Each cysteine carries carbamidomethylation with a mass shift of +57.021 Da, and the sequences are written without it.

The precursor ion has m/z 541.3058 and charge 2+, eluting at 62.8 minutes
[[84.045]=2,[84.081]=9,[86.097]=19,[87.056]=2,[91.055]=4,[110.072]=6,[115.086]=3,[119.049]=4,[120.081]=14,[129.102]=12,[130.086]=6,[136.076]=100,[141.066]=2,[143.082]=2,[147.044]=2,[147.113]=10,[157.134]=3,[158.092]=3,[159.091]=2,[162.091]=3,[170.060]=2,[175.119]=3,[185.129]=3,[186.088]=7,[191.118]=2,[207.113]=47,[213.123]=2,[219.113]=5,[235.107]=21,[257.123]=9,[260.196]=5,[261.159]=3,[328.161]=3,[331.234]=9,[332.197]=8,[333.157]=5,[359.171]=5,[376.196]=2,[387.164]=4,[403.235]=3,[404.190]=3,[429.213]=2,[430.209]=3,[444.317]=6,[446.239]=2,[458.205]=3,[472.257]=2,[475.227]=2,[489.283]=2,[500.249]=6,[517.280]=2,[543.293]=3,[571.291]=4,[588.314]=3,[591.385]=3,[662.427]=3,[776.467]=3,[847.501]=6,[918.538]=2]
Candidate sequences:
  YAANAFLALK	very high, 99%
Theoretical neutral mass: 1080.5968 Da; Precursor mass error: +0.2 ppm; Share of listed intensity explained: 82%; Measured neutral mass: 1080.597 Da
What each peak is:
[[84.045]=2 (?),[84.081]=9 (Imm-K-NH3),[86.097]=19 (Imm-L/I),[87.056]=2 (Imm-N),[91.055]=4 (?),[110.072]=6 (?),[115.086]=3 (internal AA-CO),[119.049]=4 (?),[120.081]=14 (Imm-F),[129.102]=12 (y1-H2O),[130.086]=6 (y1-NH3),[136.076]=100 (Imm-Y),[141.066]=2 (?),[143.082]=2 (internal AA),[147.044]=2 (?),[147.113]=10 (y1),[157.134]=3 (internal LA-CO),[158.092]=3 (internal AN-CO),[159.091]=2 (?),[162.091]=3 (?),[170.060]=2 (?),[175.119]=3 (?),[185.129]=3 (internal LA),[186.088]=7 (internal AN),[191.118]=2 (internal AF-CO),[207.113]=47 (a2),[213.123]=2 (?),[219.113]=5 (internal AF),[235.107]=21 (b2),[257.123]=9 (internal AAN),[260.196]=5 (y2),[261.159]=3 (internal FL),[328.161]=3 (internal AANA),[331.234]=9 (y3),[332.197]=8 (internal AFL),[333.157]=5 (internal NAF),[359.171]=5 (?),[376.196]=2 (?),[387.164]=4 (?),[403.235]=3 (internal AFLA),[404.190]=3 (internal ANAF),[429.213]=2 (?),[430.209]=3 (?),[444.317]=6 (y4),[446.239]=2 (internal NAFL),[458.205]=3 (?),[472.257]=2 (?),[475.227]=2 (?),[489.283]=2 (?),[500.249]=6 (?),[517.280]=2 (?),[543.293]=3 (?),[571.291]=4 (?),[588.314]=3 (?),[591.385]=3 (y5),[662.427]=3 (y6),[776.467]=3 (y7),[847.501]=6 (y8),[918.538]=2 (y9)]

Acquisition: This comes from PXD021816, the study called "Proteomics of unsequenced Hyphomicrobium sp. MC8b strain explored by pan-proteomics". This sample is of Hyphomicrobium sp. MC8b origin. Conditions of this sample: strain: MC8b; material: cells; medium: mineral minimal medium; time: exponential phase; genome: PRJEB40967. Protease used: trypsin. For these measurements the instrument was Q Exactive HF.